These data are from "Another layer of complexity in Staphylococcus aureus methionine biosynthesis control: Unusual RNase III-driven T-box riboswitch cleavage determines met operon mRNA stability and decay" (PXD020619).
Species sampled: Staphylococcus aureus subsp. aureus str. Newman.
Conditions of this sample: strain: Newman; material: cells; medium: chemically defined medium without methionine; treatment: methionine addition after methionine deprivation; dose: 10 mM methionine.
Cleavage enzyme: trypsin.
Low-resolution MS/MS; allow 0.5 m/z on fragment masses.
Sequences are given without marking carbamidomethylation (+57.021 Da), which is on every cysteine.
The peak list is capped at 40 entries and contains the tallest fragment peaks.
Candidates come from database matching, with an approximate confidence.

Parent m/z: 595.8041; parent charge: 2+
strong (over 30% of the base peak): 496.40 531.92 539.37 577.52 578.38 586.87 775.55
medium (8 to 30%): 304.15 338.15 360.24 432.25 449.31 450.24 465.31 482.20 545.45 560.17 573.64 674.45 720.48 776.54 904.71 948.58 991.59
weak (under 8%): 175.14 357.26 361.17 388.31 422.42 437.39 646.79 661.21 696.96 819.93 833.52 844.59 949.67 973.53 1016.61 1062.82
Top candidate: GAASETELKER (firm, 99%)
PTMs: none; Explained intensity: 52%; Order taken from the database: G1-A2
Peak identities: [(175.14, "y1"), (304.15, "y2"), (338.15, "y5^2"), (432.25, "y3"), (496.40, "y8^2"), (531.92, "y9^2"), (545.45, "y4"), (586.87, "p-H2O^2"), (674.45, "y5"), (775.55, "y6"), (776.54, "y6 M+1"), (904.71, "y7"), (973.53, "y8-H2O"), (991.59, "y8"), (1016.61, "b10"), (1062.82, "y9")]